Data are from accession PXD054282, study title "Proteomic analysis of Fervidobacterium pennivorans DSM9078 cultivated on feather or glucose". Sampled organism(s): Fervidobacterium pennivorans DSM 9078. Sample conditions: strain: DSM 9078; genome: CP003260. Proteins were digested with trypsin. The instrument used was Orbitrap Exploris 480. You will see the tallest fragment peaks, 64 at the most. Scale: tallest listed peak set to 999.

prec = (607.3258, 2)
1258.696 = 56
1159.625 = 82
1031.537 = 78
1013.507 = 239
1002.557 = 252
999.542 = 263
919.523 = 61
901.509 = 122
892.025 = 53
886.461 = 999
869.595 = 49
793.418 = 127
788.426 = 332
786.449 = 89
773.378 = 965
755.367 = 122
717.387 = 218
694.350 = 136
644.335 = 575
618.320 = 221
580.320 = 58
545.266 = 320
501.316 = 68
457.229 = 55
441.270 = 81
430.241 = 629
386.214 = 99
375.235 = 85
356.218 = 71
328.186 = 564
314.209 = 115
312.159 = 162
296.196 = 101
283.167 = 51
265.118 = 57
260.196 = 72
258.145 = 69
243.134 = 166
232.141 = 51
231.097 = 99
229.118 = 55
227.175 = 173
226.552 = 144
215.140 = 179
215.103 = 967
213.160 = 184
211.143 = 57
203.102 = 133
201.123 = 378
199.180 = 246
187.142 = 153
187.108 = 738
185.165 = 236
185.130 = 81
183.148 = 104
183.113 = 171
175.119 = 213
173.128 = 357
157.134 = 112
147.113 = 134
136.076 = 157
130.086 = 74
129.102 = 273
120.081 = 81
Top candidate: DVILEVDTPGR (99%)
PTMs: none | Molecular formula: C52H88N14O19 | Precursor mass error: +1.7 ppm | Explained intensity: 61% | Cleavages seen: 8 of 10 | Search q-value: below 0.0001 | Protein match: DUF3798 domain-containing protein (Ferpe_1690, H9UE05) | Residues: 127-137 | Organism: Fervidobacterium pennivorans | Specificity: one end was not made by the enzyme | Order taken from the database: D1-V2, T8-P9
Marked peaks: y1 at 175.119, y2 at 232.141, y4 at 430.241, y5 at 545.266, y6 at 644.335, y7 at 773.378, y8 at 886.461, y9 at 999.542, b2 at 215.103, b3 at 328.186, b4 at 441.270, y7-H2O at 755.367, a2 at 187.108, int VI-CO at 185.165, int IL-CO at 199.180, int EV-CO at 201.123, int VI at 213.160, int LE-CO at 215.140, int IL at 227.175, int EV at 229.118, int LE at 243.134, int ILE at 356.218, int LEVD at 457.229